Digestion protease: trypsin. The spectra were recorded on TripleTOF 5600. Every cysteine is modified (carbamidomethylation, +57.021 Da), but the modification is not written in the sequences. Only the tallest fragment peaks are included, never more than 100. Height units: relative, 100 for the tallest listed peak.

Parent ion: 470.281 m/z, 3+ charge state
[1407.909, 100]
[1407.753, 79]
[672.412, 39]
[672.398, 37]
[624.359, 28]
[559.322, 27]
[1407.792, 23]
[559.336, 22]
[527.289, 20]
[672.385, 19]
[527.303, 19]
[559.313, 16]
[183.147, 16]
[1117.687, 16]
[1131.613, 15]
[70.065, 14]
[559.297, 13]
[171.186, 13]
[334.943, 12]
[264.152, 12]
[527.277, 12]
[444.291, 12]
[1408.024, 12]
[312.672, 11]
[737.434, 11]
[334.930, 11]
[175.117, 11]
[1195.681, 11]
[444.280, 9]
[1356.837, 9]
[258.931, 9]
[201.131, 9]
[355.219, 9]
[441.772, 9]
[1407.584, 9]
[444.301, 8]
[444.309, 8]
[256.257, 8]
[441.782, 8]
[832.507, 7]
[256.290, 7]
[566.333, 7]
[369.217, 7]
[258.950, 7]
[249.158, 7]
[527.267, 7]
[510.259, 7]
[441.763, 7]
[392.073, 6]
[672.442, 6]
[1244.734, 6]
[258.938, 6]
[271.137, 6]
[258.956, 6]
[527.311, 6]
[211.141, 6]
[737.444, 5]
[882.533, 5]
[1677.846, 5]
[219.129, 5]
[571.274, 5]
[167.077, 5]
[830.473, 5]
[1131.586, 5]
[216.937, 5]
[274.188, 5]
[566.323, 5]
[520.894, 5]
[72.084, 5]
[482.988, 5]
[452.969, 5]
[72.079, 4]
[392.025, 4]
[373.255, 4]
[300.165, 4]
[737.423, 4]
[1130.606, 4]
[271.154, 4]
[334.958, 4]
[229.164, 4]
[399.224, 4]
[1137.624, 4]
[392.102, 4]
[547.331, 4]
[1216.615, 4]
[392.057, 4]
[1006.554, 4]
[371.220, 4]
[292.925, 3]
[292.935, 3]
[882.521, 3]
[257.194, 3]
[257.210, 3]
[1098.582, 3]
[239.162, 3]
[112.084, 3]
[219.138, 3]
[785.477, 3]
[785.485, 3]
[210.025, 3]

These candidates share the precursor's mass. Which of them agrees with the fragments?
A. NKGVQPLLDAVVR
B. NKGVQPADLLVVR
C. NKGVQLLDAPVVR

Option A, NKGVQPLLDAVVR.

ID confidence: high
Peaks accounted for:
70.065: immonium P
72.079: immonium V
175.117: y1
264.152: b5++
271.154: y5-H2O++
274.188: y2
300.165: b3
312.672: b6++
369.217: b7++
373.255: y3
399.224: int LDAV
441.772: y8++
444.291: y4
510.259: b5-NH3
527.289: b5
559.322: y5
672.398: y6
737.434: b7
785.485: y7
832.507: b8-H2O
882.533: y8